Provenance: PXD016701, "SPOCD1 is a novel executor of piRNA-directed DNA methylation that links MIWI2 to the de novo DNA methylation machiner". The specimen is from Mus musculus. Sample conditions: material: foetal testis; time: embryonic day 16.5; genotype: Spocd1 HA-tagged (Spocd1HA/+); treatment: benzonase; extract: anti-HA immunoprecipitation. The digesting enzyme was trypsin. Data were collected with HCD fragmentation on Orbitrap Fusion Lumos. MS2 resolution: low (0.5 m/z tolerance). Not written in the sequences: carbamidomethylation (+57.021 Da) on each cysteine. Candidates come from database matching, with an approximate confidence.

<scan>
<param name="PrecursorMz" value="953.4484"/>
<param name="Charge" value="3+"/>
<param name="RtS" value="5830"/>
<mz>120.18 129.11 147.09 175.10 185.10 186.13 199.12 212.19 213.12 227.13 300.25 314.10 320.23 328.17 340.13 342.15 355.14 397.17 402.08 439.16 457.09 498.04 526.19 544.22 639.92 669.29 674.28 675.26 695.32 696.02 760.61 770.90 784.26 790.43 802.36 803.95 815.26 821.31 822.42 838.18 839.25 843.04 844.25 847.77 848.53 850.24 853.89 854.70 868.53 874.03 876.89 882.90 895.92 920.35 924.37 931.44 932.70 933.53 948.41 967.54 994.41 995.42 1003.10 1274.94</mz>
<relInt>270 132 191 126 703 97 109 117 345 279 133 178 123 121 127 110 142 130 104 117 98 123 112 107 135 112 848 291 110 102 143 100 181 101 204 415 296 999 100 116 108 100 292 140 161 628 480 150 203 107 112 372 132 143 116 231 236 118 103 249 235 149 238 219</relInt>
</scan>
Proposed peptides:
* LVSPETEAS[Phospho]EESLQFSLEKPTTAER (prob. 90%)
Chemical formula: C119H193N30O49P | Precursor mass error: -1.3 ppm | Share of listed intensity explained: 57% | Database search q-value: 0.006 | Stretches of unproven order: L1-V2, T6-S9, L13-Q14, F15-L17, P20-E24
Fragment annotation: y1 175.10, y6 674.28, y7 802.36, y8 931.44, y11^2 639.92, y13^2 760.61, y14^2 803.95, y15^2 868.53, y22^3 853.89, y23^3 882.90, b2 213.12, b3 300.25, b4 397.17, b5 526.19, b9 994.41, y17-98^2 967.54, y18-98^2 1003.10, y23-98^3 850.24, a2 185.10, y21^3 or y22-98^3 821.31, Imm-F 120.18, y6 isotope 675.26, b9 isotope 995.42